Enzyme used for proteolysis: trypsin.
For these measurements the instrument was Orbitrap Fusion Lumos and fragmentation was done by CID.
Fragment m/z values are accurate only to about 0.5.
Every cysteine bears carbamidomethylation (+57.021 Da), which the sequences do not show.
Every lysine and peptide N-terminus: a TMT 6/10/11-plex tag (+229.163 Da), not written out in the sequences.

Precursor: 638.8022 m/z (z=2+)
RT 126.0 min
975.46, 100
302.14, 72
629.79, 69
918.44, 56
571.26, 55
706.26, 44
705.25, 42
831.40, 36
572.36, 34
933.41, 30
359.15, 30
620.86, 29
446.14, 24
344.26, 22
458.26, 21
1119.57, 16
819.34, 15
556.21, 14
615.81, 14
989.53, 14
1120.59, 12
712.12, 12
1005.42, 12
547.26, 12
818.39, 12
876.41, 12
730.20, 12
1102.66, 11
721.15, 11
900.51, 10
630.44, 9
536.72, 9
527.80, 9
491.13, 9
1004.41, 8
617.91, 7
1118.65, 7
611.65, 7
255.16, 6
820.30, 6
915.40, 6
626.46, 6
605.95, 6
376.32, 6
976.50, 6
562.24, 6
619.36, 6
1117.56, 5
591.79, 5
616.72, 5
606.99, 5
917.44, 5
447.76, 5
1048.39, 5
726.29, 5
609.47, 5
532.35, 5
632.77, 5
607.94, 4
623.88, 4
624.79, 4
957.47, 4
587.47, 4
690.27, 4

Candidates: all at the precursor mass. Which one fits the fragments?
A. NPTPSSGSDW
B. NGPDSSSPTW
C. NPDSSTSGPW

Answer: C

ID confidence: near certain
Peak annotations: y2 at 302.14, y3 at 359.15, y4 at 446.14, y5 at 547.26, y9 at 933.41, b1 at 344.26, b3 at 556.21, b6 at 831.40, b7 at 918.44, b8 at 975.46, y8-H2O at 818.39, y9-H2O at 915.40, b7-H2O at 900.51, b8-H2O at 957.47, precursor-H2O^2 at 629.79, b8 M+1 at 976.50